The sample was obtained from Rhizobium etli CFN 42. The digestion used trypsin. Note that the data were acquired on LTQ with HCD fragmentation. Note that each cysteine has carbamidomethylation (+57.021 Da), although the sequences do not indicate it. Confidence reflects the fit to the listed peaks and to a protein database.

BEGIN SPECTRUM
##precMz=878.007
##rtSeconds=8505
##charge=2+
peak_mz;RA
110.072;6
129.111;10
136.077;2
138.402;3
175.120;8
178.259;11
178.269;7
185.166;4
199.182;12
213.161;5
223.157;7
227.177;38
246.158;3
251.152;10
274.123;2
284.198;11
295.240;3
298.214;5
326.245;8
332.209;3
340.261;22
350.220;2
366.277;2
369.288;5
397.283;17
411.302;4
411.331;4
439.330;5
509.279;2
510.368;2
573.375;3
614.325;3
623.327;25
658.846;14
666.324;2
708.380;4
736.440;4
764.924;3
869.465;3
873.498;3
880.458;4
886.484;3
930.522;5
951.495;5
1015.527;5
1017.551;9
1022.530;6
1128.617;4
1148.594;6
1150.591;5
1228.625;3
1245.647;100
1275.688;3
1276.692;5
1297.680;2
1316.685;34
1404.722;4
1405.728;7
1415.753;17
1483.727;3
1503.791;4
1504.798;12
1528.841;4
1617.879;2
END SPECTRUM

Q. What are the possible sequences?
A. ILIVAPMSGHYATLLR [confident]

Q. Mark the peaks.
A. 175.120 [y1], 573.375 [y5], 736.440 [y6], 873.498 [y7], 930.522 [y8], 1017.551 [y9], 509.279 [y9(2+)], 1148.594 [y10], 1245.647 [y11], 623.327 [y11(2+)], 1316.685 [y12], 658.846 [y12(2+)], 1415.753 [y13], 708.380 [y13(2+)], 1528.841 [y14], 764.924 [y14(2+)], 227.177 [b2], 340.261 [b3], 439.330 [b4], 510.368 [b5], 1228.625 [y11-17], 614.325 [y11-18(2+)], 199.182 [a2], 185.166 [int IV-28], 213.161 [int IV], 284.198 [int IVA], 326.245 [int LIV], 397.283 [int LIVA], 110.072 [imm. H], 136.077 [imm. Y]

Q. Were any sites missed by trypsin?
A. Zero missed sites.

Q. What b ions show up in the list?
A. b2, b3, b4 and b5.